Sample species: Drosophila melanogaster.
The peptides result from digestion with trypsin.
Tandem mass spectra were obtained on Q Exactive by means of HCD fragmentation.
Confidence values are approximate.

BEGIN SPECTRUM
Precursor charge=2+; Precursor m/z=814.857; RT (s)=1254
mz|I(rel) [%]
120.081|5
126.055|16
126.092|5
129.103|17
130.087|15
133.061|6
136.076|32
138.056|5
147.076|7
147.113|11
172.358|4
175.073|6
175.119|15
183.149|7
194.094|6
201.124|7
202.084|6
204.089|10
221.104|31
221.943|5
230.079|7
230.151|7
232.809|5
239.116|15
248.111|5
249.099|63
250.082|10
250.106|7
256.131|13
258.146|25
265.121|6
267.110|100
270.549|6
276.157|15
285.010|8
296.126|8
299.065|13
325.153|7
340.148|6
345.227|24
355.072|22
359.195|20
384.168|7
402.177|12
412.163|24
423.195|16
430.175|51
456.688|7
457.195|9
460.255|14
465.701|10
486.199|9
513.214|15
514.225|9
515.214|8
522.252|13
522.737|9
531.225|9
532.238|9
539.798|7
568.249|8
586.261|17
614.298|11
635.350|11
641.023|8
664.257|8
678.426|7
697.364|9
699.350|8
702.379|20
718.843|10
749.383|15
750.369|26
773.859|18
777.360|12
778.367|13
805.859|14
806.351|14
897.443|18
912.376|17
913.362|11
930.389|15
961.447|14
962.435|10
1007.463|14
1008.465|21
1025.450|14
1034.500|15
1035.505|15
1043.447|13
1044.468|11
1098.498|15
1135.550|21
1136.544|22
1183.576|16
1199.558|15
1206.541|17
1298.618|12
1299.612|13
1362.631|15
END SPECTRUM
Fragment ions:
| m/z | ion |
|---|---|
| 147.113 | y1 +K |
| 276.157 | y2 +E |
| 423.195 | y3 +M[Oxidation] |
| 586.261 | y4 +Y |
| 699.350 | y5 +L |
| 961.447 | y7 +FD |
| 1098.498 | y8 +H |
| 1199.558 | y9 +T |
| 1362.631 | y10 +Y |
| 267.110 | b2 +EH |
| 430.175 | b3 +Y |
| 531.225 | b4 +T |
| 930.389 | b7 +HFD |
| 465.701 | b7++ |
| 1043.447 | b8 +L |
| 1206.541 | b9 +Y |
| 129.103 | y1-H2O |
| 130.087 | y1-NH3 |
| 258.146 | y2-H2O |
| 359.195 | y3-CH4SO |
| 568.249 | y4-H2O |
| 635.350 | y5-CH4SO |
| 750.369 | y6-CH4SO |
| 897.443 | y7-CH4SO |
| 1034.500 | y8-CH4SO |
| 1135.550 | y9-CH4SO |
| 1298.618 | y10-CH4SO |
| 249.099 | b2-H2O |
| 412.163 | b3-H2O |
| 513.214 | b4-H2O |
| 912.376 | b7-H2O |
| 456.688 | b7-H2O++ |
| 1025.450 | b8-H2O |
| 239.116 | a2 |
| 402.177 | a3 |
| 805.859 | p-H2O++ |
| 806.351 | p-NH3++ |
| 265.121 | YT internal |
| 120.081 | immonium F |
| 136.076 | immonium Y |
| 1035.505 | y8-CH4SO isotope |
| 1136.544 | y9-CH4SO isotope |
| 1299.612 | y10-CH4SO isotope |
Putative IDs:
* EHYTHFDLYM[Oxidation]EK: 0.99
Modifications: oxidation on M10
Formula: C74H101N17O23S
From protein: Larval serum protein 1 alpha chain (Lsp1alpha, P11995)
Species: Drosophila melanogaster
Residues the ladder does not order: E1-H2, F6-D7